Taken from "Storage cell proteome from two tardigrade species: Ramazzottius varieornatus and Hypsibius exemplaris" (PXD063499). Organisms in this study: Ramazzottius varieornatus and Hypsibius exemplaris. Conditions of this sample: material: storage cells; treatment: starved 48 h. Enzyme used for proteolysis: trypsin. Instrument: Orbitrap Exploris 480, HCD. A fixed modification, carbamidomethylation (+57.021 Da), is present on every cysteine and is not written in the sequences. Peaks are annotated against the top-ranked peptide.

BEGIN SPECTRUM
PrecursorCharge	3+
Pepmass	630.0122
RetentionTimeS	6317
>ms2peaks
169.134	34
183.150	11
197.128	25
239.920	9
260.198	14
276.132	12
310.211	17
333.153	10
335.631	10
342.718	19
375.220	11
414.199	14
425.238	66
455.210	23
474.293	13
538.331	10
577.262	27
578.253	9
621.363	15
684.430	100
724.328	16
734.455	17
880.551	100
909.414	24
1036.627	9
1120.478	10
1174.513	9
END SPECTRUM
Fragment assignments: 260.20 (y2); 375.22 (y3); 474.29 (y4); 684.43 (y6); 342.72 (y6++); 880.55 (y8); 1036.63 (y10); 414.20 (b4); 577.26 (b5); 724.33 (b6); 909.41 (b8); 169.13 (internal VP-CO); 197.13 (internal VP); 276.13 (internal FQ); 310.21 (internal VPI); 333.15 (internal FQG); 425.24 (internal PIVD); 621.36 (internal PVPIVD)
Sequences that fit:
* PSTQYFQGVPVPIVDIK - 0.99
Chemical formula: C89H138N20O25; Calculated mass: 1887.0142 Da; Precursor error: +0.3 ppm; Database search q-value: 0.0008; Source protein: Vitellogenin (RvY_01318-1, A0A1D1UN12); Position in protein: 1120-1136; Residues the ladder does not order: P1-Q4, P10-V11, P12-I13, I16-K17